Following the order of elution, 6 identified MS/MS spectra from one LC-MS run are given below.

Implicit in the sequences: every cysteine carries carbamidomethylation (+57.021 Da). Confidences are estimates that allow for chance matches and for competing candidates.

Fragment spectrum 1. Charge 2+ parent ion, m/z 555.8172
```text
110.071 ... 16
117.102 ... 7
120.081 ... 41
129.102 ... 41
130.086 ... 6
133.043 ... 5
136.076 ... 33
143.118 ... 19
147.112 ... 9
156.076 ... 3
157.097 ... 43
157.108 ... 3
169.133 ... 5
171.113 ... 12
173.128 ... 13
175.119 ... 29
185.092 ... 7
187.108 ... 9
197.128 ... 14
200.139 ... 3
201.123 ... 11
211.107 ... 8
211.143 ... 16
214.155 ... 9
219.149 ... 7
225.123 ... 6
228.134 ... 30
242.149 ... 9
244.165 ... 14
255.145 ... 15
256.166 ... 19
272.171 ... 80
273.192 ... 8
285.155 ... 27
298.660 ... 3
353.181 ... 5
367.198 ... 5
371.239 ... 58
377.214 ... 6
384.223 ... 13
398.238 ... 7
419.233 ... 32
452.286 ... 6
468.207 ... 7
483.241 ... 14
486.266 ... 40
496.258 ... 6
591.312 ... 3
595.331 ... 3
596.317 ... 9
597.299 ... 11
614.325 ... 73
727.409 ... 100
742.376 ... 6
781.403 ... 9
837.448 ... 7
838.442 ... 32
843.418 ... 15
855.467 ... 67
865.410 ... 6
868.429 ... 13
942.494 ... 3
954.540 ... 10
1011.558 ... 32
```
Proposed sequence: VGVQLQDVPR (confidence 0.99)
Calculated mass: 1109.6193 Da | Matched intensity: 69%
Fragment annotation: 129.102 a2 | 157.097 b2 | 157.108 y1-H2O | 169.133 int VP-CO | 175.119 y1 | 197.128 int VP | 200.139 int VQ-CO | 214.155 int QL-CO | 228.134 int VQ | 242.149 int QL | 255.145 y2-NH3 | 256.166 b3 | 272.171 y2 | 285.155 int GVQ | 298.660 y5-H2O++ | 367.198 b4-NH3 | 371.239 y3 | 384.223 b4 | 398.238 int GVQL | 419.233 y7-H2O++ | 486.266 y4 | 596.317 y5-H2O | 597.299 y5-NH3 | 614.325 y5 | 727.409 y6 | 838.442 y7-NH3 | 855.467 y7 | 954.540 y8 | 1011.558 y9

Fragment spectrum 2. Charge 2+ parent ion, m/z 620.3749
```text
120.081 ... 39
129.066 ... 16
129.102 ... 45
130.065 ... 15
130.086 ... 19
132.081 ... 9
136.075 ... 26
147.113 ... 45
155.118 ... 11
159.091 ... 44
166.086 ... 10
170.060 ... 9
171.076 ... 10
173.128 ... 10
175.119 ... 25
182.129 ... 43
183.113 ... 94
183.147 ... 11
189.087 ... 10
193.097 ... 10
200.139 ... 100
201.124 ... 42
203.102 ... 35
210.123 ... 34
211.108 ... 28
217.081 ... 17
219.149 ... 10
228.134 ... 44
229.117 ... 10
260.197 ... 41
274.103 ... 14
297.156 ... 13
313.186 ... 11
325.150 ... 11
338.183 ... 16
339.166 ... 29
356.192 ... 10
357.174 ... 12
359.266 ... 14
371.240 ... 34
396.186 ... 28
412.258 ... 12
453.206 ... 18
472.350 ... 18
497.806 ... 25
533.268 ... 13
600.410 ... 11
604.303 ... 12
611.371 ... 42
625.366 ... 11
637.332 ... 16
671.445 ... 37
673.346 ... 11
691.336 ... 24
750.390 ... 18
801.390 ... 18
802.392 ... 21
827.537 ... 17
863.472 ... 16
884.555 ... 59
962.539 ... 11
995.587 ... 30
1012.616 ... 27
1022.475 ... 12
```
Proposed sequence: QVQGGVAQLVIK (confidence 0.99)
Calculated mass: 1238.7347 Da | Matched intensity: 51%
Fragment annotation: 129.102 y1-H2O | 130.086 y1-NH3 | 147.113 y1 | 200.139 a2 | 210.123 b2-H2O | 211.108 b2-NH3 | 228.134 b2 | 260.197 y2 | 313.186 int AQL | 338.183 b3-H2O | 339.166 b3-NH3 | 356.192 b3 | 359.266 y3 | 396.186 b4-NH3 | 412.258 int VAQL | 453.206 b5-NH3 | 472.350 y4 | 600.410 y5 | 611.371 parent-H2O++ | 671.445 y6 | 750.390 b8-H2O | 827.537 y8 | 863.472 b9-H2O | 884.555 y9 | 962.539 b10-H2O | 995.587 y10-NH3 | 1012.616 y10

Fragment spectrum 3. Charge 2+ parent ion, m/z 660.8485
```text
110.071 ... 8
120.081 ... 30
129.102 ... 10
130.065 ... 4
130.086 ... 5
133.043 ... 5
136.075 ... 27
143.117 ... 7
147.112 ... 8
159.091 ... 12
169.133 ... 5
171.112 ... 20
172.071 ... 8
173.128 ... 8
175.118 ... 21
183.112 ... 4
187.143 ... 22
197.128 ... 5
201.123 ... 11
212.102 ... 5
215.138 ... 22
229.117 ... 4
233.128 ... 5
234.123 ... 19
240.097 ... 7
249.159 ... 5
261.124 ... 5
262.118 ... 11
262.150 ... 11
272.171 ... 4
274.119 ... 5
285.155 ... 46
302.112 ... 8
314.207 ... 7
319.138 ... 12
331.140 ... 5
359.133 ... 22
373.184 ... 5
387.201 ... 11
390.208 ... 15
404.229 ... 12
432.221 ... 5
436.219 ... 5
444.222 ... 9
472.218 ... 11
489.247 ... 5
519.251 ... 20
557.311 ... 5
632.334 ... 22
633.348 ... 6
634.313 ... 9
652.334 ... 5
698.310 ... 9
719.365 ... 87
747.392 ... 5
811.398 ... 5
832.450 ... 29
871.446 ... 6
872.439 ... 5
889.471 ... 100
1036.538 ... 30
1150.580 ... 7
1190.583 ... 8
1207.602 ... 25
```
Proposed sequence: IGNFGLSLEQSR (confidence 0.99)
Calculated mass: 1319.6834 Da | Matched intensity: 69%
Fragment annotation: 120.081 immonium F | 143.117 a2 | 171.112 b2 | 172.071 int GN | 173.128 int LS-CO | 175.118 y1 | 183.112 int LS-H2O | 201.123 int LS | 234.123 int NF-CO | 262.118 int NF | 262.150 y2 | 285.155 b3 | 314.207 int LSL | 319.138 int GNF | 373.184 y3-NH3 | 390.208 y3 | 404.229 a4 | 432.221 b4 | 472.218 b5-NH3 | 489.247 b5 | 519.251 y4 | 632.334 y5 | 652.334 parent-NH3++ | 719.365 y6 | 832.450 y7 | 872.439 y8-NH3 | 889.471 y8 | 1036.538 y9 | 1150.580 y10 | 1190.583 y11-NH3 | 1207.602 y11

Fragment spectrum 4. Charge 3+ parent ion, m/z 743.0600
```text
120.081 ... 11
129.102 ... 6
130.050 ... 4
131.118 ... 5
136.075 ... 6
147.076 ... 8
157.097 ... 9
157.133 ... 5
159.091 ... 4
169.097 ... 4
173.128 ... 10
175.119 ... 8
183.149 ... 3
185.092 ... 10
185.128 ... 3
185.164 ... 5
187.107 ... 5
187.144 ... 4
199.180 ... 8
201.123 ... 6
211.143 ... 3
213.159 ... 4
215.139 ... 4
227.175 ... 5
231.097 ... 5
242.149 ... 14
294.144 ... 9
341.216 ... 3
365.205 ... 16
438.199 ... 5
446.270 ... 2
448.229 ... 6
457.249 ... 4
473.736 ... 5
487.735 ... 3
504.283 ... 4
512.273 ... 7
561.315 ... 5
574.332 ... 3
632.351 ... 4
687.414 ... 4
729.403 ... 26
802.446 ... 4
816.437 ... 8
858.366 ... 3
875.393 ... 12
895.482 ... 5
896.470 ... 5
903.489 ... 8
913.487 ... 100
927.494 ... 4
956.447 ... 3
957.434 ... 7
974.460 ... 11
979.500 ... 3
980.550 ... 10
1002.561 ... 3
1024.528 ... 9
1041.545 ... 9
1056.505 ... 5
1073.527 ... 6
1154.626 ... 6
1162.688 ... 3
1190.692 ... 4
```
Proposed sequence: LLNSNAM[+15.9949]DVVLQPSPALSWR (confidence 0.99)
Calculated mass: 2226.1467 Da | Matched intensity: 72%
Fragment annotation: 157.097 int PS-CO | 157.133 int AL-CO | 159.091 immonium W | 169.097 int PA | 173.128 int LS-CO | 175.119 y1 | 185.092 int PS | 185.128 int AL | 185.164 int VL-CO | 199.180 a2 | 201.123 int LS | 213.159 int VL | 227.175 b2 | 242.149 int LQ | 341.216 b3 | 365.205 y6++ | 448.229 y3 | 457.249 y8++ | 512.273 y9-H2O++ | 561.315 y4 | 632.351 y5 | 729.403 y6 | 816.437 y7 | 858.366 b8-NH3 | 875.393 b8 | 895.482 y8-H2O | 896.470 y8-NH3 | 913.487 y8 | 956.447 b9-H2O | 957.434 b9-NH3 | 974.460 b9 | 1024.528 y9-NH3 | 1041.545 y9 | 1056.505 b10-NH3 | 1073.527 b10 | 1154.626 y10

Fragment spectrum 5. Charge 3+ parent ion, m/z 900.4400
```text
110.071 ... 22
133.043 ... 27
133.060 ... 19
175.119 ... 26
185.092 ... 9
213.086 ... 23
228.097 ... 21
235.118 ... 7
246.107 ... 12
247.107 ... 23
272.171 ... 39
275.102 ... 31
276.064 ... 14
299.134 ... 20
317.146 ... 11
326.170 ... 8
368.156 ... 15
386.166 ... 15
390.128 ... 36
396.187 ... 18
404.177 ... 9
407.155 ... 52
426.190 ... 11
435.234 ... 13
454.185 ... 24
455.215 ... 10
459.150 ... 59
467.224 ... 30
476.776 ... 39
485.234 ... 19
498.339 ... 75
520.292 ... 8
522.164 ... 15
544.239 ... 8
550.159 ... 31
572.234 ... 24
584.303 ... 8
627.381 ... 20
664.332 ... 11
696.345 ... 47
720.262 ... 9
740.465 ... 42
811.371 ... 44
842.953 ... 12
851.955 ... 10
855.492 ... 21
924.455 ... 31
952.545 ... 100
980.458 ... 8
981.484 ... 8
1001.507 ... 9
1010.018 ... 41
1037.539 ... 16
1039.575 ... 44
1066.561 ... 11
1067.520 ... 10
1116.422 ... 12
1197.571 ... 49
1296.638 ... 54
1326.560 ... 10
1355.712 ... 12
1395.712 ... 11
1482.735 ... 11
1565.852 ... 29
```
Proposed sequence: QYDCLGCVHPISTQSPDLEPILR at M+1 (confidence 0.90)
Calculated mass: 2697.2891 Da | Matched intensity: 58%
Fragment annotation: 110.071 immonium H | 133.043 immonium C(cam) | 175.119 y1 | 185.092 int SP | 213.086 int PD | 235.118 int HP | 275.102 b2-NH3 | 276.064 int DC | 299.134 int STQ-H2O | 317.146 int STQ | 326.170 int PDL | 390.128 b3-NH3 | 404.177 int STQS | 407.155 b3 | 435.234 int HPIS | 454.185 int GCVH | 455.215 int PDLE | 476.776 y8++ | 498.339 y4 | 520.292 y9++ | 550.159 b4-NH3 | 627.381 y5 | 720.262 b6-NH3 | 740.465 y6 | 842.953 y15-H2O++ | 851.955 y15++ | 855.492 y7 | 952.545 y8 | 1001.507 y18-NH3++ | 1010.018 y18++ | 1039.575 y9 | 1066.561 y19++ | 1116.422 b9-NH3 | 1326.560 b11-NH3 | 1355.712 y12 | 1565.852 y14

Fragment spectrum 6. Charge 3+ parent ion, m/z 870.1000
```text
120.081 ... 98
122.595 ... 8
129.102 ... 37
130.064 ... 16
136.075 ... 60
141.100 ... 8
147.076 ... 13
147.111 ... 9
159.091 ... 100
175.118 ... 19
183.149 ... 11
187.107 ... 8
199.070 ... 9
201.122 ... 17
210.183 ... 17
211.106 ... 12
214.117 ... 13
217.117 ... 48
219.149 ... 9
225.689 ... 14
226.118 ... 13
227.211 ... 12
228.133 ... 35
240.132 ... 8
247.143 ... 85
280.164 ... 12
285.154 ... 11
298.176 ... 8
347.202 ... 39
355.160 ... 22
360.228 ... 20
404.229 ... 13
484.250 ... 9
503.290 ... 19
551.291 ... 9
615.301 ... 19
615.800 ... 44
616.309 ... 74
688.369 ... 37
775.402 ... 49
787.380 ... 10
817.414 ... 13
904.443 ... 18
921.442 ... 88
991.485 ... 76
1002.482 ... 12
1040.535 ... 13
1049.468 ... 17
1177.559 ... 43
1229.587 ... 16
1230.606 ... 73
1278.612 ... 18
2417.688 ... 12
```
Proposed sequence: VQGFFPQEPLSVTWSESGQGVTAR at M+1 (confidence 0.90)
Calculated mass: 2606.2765 Da | Matched intensity: 44%
Fragment annotation: 120.081 immonium F | 159.091 immonium W | 175.118 y1 | 187.107 int SV | 201.122 int LS | 211.106 b2-NH3 | 226.118 int PQ | 228.133 b2 | 280.164 int PLS-H2O | 285.154 b3 | 298.176 int PLS | 347.202 y3 | 355.160 int PQE | 503.290 y5 | 688.369 y7 | 775.402 y8 | 787.380 b7-NH3 | 904.443 y9 | 1177.559 y11 | 1230.606 b11

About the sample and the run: Species sampled: Homo sapiens. Conditions of this sample: material: urine; clinical group: healthy; extract: protein fraction (ultrafiltration retentate, digested); fraction: fraction 3-5; method: LC-MS/MS, Q Exactive. Frag. method: HCD.